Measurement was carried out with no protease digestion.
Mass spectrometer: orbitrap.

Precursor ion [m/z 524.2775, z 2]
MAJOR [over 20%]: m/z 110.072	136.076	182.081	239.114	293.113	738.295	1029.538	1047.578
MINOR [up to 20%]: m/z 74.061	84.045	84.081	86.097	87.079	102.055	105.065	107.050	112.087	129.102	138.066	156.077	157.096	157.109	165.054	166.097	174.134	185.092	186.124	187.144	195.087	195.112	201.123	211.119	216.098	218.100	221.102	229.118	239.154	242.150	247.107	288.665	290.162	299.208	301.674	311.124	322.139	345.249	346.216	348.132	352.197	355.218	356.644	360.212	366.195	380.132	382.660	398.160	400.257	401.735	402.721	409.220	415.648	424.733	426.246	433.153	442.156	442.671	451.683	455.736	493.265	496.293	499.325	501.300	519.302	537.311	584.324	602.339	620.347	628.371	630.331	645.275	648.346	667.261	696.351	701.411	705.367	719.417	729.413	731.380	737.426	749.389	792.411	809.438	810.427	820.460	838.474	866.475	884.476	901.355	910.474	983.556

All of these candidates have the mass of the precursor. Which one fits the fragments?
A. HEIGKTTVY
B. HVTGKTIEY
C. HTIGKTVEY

Option C.

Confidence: near certain
Fragment ions:
74.061: imm(T)
84.045: imm(E-H2O)
84.081: imm(K-NH3)
86.097: imm(L/I)
102.055: imm(E)
110.072: imm(H)
136.076: imm(Y)
182.081: y1
211.119: a2
221.102: b2-H2O
239.114: b2
293.113: y2-H2O
299.208: int IGK
311.124: y2
352.197: b3
360.212: b7-H2O++
400.257: int TIGK
409.220: b4
424.733: b8-H2O++
519.302: b5-H2O
537.311: b5
620.347: b6-H2O
696.351: y6
719.417: b7-H2O
737.426: b7
792.411: y7-NH3
809.438: y7
838.474: a8
866.475: b8
910.474: y8